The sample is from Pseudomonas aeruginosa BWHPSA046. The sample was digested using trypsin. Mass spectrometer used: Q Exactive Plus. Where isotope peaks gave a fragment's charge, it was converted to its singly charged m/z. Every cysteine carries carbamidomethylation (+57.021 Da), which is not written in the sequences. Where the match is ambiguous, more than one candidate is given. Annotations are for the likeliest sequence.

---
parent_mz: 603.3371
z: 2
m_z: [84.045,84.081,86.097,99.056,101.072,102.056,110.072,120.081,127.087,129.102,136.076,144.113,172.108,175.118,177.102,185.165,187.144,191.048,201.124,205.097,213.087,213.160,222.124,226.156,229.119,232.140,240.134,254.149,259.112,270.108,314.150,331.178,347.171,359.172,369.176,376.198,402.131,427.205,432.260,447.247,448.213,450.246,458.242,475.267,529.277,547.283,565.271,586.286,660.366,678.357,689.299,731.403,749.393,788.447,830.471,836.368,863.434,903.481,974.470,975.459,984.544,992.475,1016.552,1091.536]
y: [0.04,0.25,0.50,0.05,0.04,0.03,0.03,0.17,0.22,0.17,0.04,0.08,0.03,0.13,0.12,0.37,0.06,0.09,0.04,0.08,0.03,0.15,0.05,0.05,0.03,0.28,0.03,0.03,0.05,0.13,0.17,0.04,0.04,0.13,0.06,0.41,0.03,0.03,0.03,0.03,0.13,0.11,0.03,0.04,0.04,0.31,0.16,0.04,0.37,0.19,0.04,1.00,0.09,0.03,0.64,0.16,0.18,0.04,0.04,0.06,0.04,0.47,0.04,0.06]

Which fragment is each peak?
y1 175.118
y2 232.140
y4 448.213
y5 547.283
y6 660.366
y7 731.403
y8 830.471
b2 205.097
b3 376.198
b4 475.267
y9-17 984.544
b3-17 359.172
b4-17 458.242
b5-17 529.277
a2 177.102
internal LV-28 185.165
internal VT 201.124
internal LV 213.160
imm L/I 86.097
imm F 120.081

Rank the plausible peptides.
GFK[+43.0058]VALVTDGR
Estimated confidence: high

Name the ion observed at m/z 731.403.
m/z 731.403 is identified as y7, representing the last 7 residues (ALVTDGR), charge 1+.

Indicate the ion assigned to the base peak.
The m/z 731.403 peak is y7, meaning the last 7 residues (ALVTDGR), charge 1+.

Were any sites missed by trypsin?
No missed cleavages.